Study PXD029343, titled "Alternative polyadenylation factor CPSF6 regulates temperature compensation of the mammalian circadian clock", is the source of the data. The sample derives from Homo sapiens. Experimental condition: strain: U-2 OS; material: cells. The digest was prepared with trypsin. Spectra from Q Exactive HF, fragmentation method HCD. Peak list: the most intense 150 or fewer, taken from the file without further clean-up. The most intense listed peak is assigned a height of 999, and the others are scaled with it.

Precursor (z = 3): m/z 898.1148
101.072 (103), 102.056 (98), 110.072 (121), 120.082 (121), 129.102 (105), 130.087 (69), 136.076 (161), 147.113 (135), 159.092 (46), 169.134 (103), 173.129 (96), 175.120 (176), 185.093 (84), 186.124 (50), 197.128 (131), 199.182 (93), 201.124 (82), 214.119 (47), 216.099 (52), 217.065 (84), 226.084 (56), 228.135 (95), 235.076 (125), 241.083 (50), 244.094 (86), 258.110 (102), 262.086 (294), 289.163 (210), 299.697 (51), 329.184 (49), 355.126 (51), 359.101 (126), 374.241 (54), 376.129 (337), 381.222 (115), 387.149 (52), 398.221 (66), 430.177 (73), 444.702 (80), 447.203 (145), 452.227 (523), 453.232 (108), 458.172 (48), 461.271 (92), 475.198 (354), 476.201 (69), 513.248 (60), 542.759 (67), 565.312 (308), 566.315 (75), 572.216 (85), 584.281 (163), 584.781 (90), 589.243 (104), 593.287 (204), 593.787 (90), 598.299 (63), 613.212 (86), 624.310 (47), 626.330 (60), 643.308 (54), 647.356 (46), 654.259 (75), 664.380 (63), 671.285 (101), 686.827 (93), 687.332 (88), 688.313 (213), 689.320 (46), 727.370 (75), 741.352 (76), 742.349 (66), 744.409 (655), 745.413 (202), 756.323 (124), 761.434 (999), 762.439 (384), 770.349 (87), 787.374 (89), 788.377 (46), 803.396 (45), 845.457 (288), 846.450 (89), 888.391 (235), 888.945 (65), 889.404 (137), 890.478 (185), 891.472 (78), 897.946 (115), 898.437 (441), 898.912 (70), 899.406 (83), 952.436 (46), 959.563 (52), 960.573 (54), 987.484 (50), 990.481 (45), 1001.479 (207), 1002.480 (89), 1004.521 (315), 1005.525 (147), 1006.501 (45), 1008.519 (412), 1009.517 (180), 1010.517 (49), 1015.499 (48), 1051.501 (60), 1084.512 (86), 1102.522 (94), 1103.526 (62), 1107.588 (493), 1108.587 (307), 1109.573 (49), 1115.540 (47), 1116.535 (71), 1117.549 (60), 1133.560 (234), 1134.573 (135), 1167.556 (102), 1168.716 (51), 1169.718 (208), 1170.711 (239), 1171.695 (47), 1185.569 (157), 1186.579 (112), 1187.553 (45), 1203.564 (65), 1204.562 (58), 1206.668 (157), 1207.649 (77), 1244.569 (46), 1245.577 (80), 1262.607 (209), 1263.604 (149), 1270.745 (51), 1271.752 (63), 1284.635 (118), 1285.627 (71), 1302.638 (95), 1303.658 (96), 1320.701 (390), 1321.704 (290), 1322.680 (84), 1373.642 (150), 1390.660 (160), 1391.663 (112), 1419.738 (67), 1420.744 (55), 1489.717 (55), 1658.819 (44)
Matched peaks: y1 at 175.120 | y2 at 289.163 | y3 at 452.227 | y4 at 565.312 | y5 at 664.380 | y6 at 761.434 | y6 2+ at 381.222 | y7 at 890.478 | y8 at 1004.521 | y9 at 1133.560 | y10 at 1262.607 | y11 at 1390.660 | y12 at 1489.717 | b3 at 398.221 | b4 at 513.248 | b5 at 626.330 | b6 at 741.352 | b7 at 888.391 | b7 2+ at 444.702 | b8 at 1001.479 | b9 at 1102.522 | b10 at 1203.564 | b11 at 1302.638 | y5-NH3 at 647.356 | y6-NH3 at 744.409 | y8-NH3 at 987.484 | y9-H2O at 1115.540 | y9-NH3 at 1116.535 | y10-NH3 at 1245.577 | y11-NH3 at 1373.642 | y11-H2O 2+ at 686.827 | y13-NH3 2+ at 787.374 | b9-H2O at 1084.512 | b9-H2O 2+ at 542.759 | b10-H2O at 1185.569 | b10-H2O 2+ at 593.287 | b11-H2O at 1284.635 | PV-CO internal at 169.134 | TV-CO internal at 173.129 | PV internal at 197.128 | TV internal at 201.124 | EN-CO internal at 216.099 | EN-H2O internal at 226.084 | VQ internal at 228.135 | EN internal at 244.094 | QE internal at 258.110 | TVQ internal at 329.184 | imm. Q at 101.072 | imm. E at 102.056 | imm. H at 110.072 | imm. F at 120.082 | imm. Y at 136.076 | y3 iso1 at 453.232 | y4 iso1 at 566.315 | b10-H2O 2+ iso1 at 593.787 | y11-H2O 2+ iso1 at 687.332 | b6 iso1 at 742.349 | y6-NH3 iso1 at 745.413 | y6 iso1 at 762.439 | b8 iso1 at 1002.480 | y8 iso1 at 1005.525 | b9 iso1 at 1103.526 | b10-H2O iso1 at 1186.579 | b10 iso1 at 1204.562 | y10 iso1 at 1263.604 | b11-H2O iso1 at 1285.627 | y11 iso1 at 1391.663
Leading candidate: IFHDLDM[Oxidation]LTTVQEENEPVIYNR
Chance of being right: 90%
Mods: oxidation on M7; Intensity explained: 50%; Backbone bonds with an ion: 19 of 21; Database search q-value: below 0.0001; Source protein: Serine beta-lactamase-like protein LACTB, mitochondrial (LACTB, P83111); Residues: 350-371; Protein's organism: Homo sapiens; Observed mass: 2691.323 Da